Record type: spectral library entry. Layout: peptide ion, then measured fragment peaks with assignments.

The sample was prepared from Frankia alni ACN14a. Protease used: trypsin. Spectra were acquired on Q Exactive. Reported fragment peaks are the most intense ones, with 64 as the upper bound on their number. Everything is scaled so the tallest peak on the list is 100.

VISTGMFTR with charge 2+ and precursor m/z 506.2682
<pre>
70.066 2
72.082 27 (Imm-V)
84.045 2
84.081 2
86.097 60 (Imm-L/I)
101.071 2
110.072 3
112.087 1 (Imm-R-NH3)
120.081 2 (Imm-F)
129.102 2
136.076 3
158.093 2 (y1-NH3)
161.092 2 (ST-CO internal)
173.128 1 (IS-CO internal)
175.119 9 (y1)
185.165 100 (a2)
189.087 2 (ST internal)
201.123 3 (IS internal)
213.160 23 (b2)
237.123 21
250.118 1
259.140 2 (y2-NH3)
265.118 5
276.167 2 (y2)
282.181 1 (b3-H2O)
300.192 2 (b3)
382.184 2
406.209 3 (y3-NH3)
423.237 3 (y3)
475.227 2
504.277 3
554.277 3 (y4)
555.822 2
591.343 2
611.297 12 (y5)
633.320 6
641.867 2
655.860 5
712.345 10 (y6)
746.404 11
755.346 2
763.357 5
781.365 3 (y7-H2O)
782.354 3 (y7-NH3)
799.377 87 (y7)
809.357 2
912.462 5 (y8)
</pre>
Certainty: 99%

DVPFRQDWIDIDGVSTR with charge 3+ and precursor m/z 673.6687
<pre>
142.086 9
158.093 4 (y1-NH3)
159.092 25 (Imm-W)
173.129 8
175.119 20 (y1)
187.108 100 (a2)
201.123 23 (ID-CO internal)
215.103 15 (b2)
217.135 4
229.119 11 (ID internal)
276.167 4 (y2)
322.662 17
328.164 5
346.172 5 (y3-NH3)
363.199 17 (y3)
401.230 5 (PFR internal)
401.704 17
415.200 4 (DWI internal)
415.701 36
443.281 6
458.245 10
462.268 8 (y4)
472.243 5
519.289 98 (y5)
529.758 55
545.307 6
617.295 4 (y6-NH3)
629.347 5
634.316 90 (y6)
641.409 4
644.311 31 (PFRQD internal)
661.344 6
688.357 4
743.382 5 (b6)
747.400 44 (y7)
757.400 4
758.399 5
772.418 4
789.415 5
790.411 8
802.394 4
814.396 6
830.397 32 (PFRQDW internal)
843.477 8
844.425 9
854.424 6 (y14^2)
858.412 24 (b7)
862.428 93 (y8)
893.951 6 (y15-H2O^2)
894.447 8 (y15-NH3^2)
902.954 84 (y15^2)
904.481 4
915.479 4
943.479 8 (y16-H2O^2)
961.472 5
975.515 15 (y9)
998.544 4
1044.490 28 (b8)
1058.507 38
1157.571 8 (b9)
1161.596 9 (y10)
1272.607 19 (b10)
1286.620 13
1287.641 6
</pre>
Certainty: 99%

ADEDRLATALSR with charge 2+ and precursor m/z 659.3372
<pre>
101.072 8
110.072 32
112.087 5 (Imm-R-NH3)
115.087 4
120.081 8
129.102 12
130.086 5
143.118 7
147.113 8
155.081 6
158.092 7 (y1-NH3)
171.149 11
175.119 32 (y1)
187.144 100
195.088 66
214.119 8
215.139 14
226.119 7
234.145 5
245.124 6 (y2-NH3)
272.172 4
280.176 5
285.155 5
290.161 40
308.172 49
321.177 11
388.232 8
401.180 5 (EDR internal)
413.730 5
444.275 25 (y8^2)
491.283 11
501.788 21 (y9^2)
547.315 5 (y5)
549.269 4
549.764 5
557.295 4 (y10-H2O^2)
566.310 63 (y10^2)
618.357 9 (y6)
637.328 5
650.337 12 (parent-H2O^2)
662.326 10
688.358 6
729.406 6
731.448 9 (y7)
759.381 7
789.414 6
826.454 6
837.424 10
846.074 8
846.408 9
846.743 7
872.422 10 (b8)
880.938 77
883.461 9
904.438 5
935.421 5
943.442 6 (b9)
991.526 5
1008.536 18
1009.539 55
1119.527 8
1122.612 5
1143.572 5 (b11)
1179.655 7
</pre>
Certainty: 90%